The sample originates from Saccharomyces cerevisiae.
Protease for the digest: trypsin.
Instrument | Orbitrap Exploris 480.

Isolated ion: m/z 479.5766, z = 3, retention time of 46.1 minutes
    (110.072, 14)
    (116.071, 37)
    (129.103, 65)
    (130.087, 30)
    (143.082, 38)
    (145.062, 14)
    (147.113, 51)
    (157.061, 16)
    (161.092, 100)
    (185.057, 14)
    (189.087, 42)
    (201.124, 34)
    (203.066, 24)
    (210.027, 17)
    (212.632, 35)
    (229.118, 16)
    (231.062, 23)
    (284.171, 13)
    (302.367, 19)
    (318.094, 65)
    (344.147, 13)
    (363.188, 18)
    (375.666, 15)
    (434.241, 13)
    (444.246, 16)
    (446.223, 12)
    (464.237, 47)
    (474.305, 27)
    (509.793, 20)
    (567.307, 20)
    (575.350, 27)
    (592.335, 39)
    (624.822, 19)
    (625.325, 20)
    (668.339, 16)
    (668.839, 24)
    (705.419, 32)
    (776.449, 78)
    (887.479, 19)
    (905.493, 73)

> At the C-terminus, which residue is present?
Lysine, written K.

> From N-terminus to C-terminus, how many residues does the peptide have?
Residues: 13.

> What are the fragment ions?
y1 +K at 147.113; y3 +SE at 363.188; y4 +T at 464.237; y5 +K at 592.335; y6 +L at 705.419; y7 +A at 776.449; y8 +E at 905.493; y9²⁺ +I at 509.793; y10²⁺ +D at 567.307; y11²⁺ +D at 624.822; y12²⁺ +S at 668.339; b2 +TS at 189.087; y1-H2O at 129.103; y1-NH3 at 130.087; y4-H2O at 446.223; y8-H2O at 887.479; y8-H2O²⁺ at 444.246; a2 at 161.092; internal SD-H2O at 185.057; internal DI-CO at 201.124; internal SD at 203.066; internal DI at 229.118; internal DD at 231.062; internal SDD at 318.094; internal DDI at 344.147; y11²⁺ isotope at 625.325; y12²⁺ isotope at 668.839

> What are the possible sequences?
TSDDIEALKTSEK (high)

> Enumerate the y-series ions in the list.
y1, y3, y4, y5, y6, y7, y8, y9, y10, y11 and y12.

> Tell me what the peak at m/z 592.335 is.
mz=592.335; ion=y5; description=the last 5 residues (KTSEK), charge 1+

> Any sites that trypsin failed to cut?
Total missed: 1 (after K9).

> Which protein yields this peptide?
Lon protease homolog, mitochondrial (PIM1, P36775), residues 884 to 896.